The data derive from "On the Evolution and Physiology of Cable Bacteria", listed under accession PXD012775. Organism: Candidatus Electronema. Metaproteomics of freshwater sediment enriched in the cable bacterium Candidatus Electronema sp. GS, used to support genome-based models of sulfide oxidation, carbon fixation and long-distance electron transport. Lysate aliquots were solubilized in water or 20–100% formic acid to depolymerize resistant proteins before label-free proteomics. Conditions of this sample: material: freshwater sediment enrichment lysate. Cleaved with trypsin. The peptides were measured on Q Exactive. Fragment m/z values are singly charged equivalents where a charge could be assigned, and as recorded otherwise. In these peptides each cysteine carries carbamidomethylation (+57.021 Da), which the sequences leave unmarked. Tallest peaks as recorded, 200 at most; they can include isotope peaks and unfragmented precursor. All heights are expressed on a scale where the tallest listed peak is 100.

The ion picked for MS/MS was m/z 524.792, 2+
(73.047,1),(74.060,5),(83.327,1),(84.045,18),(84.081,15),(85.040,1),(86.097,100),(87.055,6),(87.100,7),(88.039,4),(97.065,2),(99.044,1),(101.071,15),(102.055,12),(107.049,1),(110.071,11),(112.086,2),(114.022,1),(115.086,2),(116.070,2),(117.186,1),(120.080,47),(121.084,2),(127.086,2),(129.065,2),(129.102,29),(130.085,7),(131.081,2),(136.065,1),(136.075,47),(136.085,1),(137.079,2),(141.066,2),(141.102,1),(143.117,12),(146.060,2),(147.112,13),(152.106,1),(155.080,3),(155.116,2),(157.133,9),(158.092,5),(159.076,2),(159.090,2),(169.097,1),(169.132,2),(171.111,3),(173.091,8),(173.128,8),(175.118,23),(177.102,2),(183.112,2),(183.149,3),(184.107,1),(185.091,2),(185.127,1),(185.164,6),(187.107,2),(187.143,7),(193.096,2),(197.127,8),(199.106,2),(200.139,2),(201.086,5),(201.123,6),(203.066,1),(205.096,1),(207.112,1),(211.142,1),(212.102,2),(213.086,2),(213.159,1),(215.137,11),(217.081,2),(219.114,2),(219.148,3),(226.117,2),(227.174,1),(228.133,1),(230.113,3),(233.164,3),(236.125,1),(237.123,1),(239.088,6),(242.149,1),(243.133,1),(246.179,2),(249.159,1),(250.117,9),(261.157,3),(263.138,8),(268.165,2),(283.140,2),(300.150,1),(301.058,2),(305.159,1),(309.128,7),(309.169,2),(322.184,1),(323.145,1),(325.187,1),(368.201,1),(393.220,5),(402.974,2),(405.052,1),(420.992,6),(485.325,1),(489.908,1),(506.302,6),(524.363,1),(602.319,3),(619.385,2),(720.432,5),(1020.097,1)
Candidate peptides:
#1 AEQTILAFR (99%)
Modified residues: none
Chemical formula: C47H77N13O14
Calculated monoisotopic mass: 1047.5713 Da
Explained intensity: 43%
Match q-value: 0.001
Source protein: Uncharacterized protein (CDV28_11221, A0A521G203)
Assignments:
immonium T 74.060
immonium E-H2O 84.045
immonium L/I 86.097
immonium L/I iso1 87.100
immonium Q 101.071
immonium E 102.055
immonium R-NH3 112.086
immonium F 120.080
immonium F iso1 121.084
y1-NH3 158.092
a2 173.091
y1 175.118
b2 201.086
y2-NH3 305.159
y2 322.184
y3 393.220
y4 506.302
y5 619.385
y6 720.432